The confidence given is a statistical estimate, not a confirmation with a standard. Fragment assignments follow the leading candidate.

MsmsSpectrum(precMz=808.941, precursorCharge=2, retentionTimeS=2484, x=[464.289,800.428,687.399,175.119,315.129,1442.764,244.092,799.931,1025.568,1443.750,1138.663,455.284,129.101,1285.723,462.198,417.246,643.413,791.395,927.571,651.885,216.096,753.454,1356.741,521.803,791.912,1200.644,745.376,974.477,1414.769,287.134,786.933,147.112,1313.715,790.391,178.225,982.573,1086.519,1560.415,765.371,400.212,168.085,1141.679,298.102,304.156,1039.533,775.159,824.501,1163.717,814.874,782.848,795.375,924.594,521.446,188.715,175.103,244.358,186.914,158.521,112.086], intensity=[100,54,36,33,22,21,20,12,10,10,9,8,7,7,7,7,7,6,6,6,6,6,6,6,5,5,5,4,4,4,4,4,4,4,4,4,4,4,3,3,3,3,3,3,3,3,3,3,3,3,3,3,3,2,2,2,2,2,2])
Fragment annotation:
112.086  immonium R-NH3
175.119  y1
216.096  a2
244.092  b2
287.134  a3
298.102  b3-NH3
315.129  b3
417.246  y3
455.284  y7-H2O^2
462.198  b4
464.289  y7^2
521.803  y8^2
643.413  y5
651.885  y10^2
687.399  y11^2
799.931  p-H2O^2
800.428  p-NH3^2
927.571  y7
974.477  b8
1025.568  y8-NH3
1138.663  y9-NH3
1200.644  b10
1285.723  y10-NH3
1313.715  b11
1414.769  a12
1442.764  b12
Possible peptides:
1. NEAFLDQRLILER: 99%
Chemical formula: C71H117N21O22 | Calculated mass: 1615.8682 Da | Order not shown by the fragments: N1-E2, Q7-R8

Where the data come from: The sample: run type: standard. Fragmentation type: HCD. Origin: chemical peptide synthesis.